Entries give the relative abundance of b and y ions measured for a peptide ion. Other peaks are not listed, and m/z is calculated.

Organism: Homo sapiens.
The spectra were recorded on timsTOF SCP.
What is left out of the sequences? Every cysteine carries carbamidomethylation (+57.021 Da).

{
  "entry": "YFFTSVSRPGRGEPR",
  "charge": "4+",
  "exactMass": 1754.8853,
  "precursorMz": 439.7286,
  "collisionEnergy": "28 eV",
  "productMz": [272.172, 336.183, 384.709, 458.236, 506.276, 555.810, 559.255, 571.785, 599.326, 649.836, 649.850, 671.358, 678.346],
  "h": [37, 91, 100, 58, 88, 77, 74, 99, 99, 77, 73, 56, 34],
  "annotation": ["y2", "y6++", "y7++", "y4", "y9++", "y10++", "b4", "b10++", "y11++", "b11++", "y12++", "y6", "b12++"]
}

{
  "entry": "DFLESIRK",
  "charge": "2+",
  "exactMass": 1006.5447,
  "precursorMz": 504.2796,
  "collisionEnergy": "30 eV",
  "productMz": [263.103, 303.214, 376.187, 416.298, 503.330, 632.373, 745.457, 861.446],
  "h": [92, 65, 52, 62, 60, 100, 91, 13],
  "annotation": ["b2", "y2", "b3", "y3", "y4", "y5", "y6", "b7"]
}

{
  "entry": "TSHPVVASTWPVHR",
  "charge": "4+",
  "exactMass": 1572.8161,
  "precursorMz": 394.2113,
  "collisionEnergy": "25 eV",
  "productMz": [254.653, 311.171, 312.178, 326.146, 411.246, 423.199, 477.251, 508.299, 522.267, 621.336, 692.373, 693.375, 694.378, 779.405, 795.426, 953.495, 1052.564],
  "h": [27, 55, 24, 75, 73, 39, 49, 100, 50, 46, 30, 34, 28, 29, 36, 37, 28],
  "annotation": ["y4++", "b6++", "y2", "b3", "y3", "b4", "y8++", "y4", "b5", "b6", "b7", "y12++", "y5", "b8", "y6", "y8", "y9"]
}

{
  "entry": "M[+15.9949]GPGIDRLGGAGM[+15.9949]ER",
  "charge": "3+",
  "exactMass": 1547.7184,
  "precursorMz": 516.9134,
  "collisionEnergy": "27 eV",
  "productMz": [290.131, 302.117, 428.721, 472.222, 481.745, 508.218, 521.261, 539.259, 587.249, 595.801, 623.289, 624.312, 636.277, 672.838, 687.811, 693.298, 701.349, 806.383],
  "h": [51, 4, 52, 39, 92, 48, 23, 32, 41, 56, 68, 55, 46, 100, 52, 41, 47, 16],
  "annotation": ["y5++", "b3", "b8++", "b5", "y9++", "y4", "b11++", "y10++", "b6", "y11++", "b13++", "y12++", "y6", "y13++", "b14++", "y7", "y14++", "y8"]
}

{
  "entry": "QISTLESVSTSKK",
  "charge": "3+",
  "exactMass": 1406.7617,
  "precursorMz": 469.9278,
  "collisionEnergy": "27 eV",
  "productMz": [242.150, 275.208, 362.240, 430.230, 463.287, 489.777, 540.301, 543.314, 550.320, 583.817, 649.388, 736.420, 759.388, 865.463, 978.547],
  "h": [6, 61, 44, 51, 50, 38, 100, 63, 86, 91, 54, 52, 15, 22, 71],
  "annotation": ["b2", "y2", "y3", "b4", "y4", "y9++", "y10++", "b5", "y5", "y11++", "y6", "y7", "b7", "y8", "y9"]
}

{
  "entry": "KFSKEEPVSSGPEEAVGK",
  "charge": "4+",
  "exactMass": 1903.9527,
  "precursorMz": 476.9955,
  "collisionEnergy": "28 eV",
  "productMz": [303.203, 363.203, 365.193, 374.240, 375.195, 423.721, 473.256, 503.282, 516.772, 560.288, 588.798, 620.340, 632.325, 637.325, 701.846, 707.838, 729.378, 749.383, 873.431, 960.463, 1032.536],
  "h": [74, 37, 82, 41, 42, 74, 83, 100, 28, 54, 47, 36, 55, 54, 17, 70, 35, 51, 40, 21, 31],
  "annotation": ["y3", "b3", "y7++", "y4", "b6++", "b7++", "b8++", "y5", "b9++", "b10++", "b11++", "b5", "y6", "b12++", "b13++", "y14++", "y7", "b6", "y9", "y10", "b9"]
}

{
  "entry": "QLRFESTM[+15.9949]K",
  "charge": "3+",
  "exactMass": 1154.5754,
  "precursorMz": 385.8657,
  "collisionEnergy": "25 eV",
  "productMz": [294.148, 395.196, 398.251, 457.724, 482.228, 514.266, 545.319, 611.271],
  "h": [77, 68, 67, 73, 48, 100, 44, 60],
  "annotation": ["y2", "y3", "b3", "y7++", "y4", "y8++", "b4", "y5"]
}

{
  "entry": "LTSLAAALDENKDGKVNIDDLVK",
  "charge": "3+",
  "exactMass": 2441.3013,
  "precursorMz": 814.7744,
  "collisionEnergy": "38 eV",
  "productMz": [302.171, 359.265, 415.255, 486.292, 557.329, 589.319, 628.366, 700.357, 702.403, 729.402, 764.404, 793.923, 813.938, 816.446, 907.978, 943.497, 979.015, 1014.534, 1114.592],
  "h": [64, 45, 30, 20, 100, 69, 58, 78, 52, 48, 57, 78, 63, 68, 69, 58, 76, 40, 14],
  "annotation": ["b3", "y3", "b4", "b5", "b6", "y5", "b7", "b14++", "y6", "y13++", "b15++", "y14++", "b16++", "y7", "y16++", "y17++", "y18++", "y19++", "y21++"]
}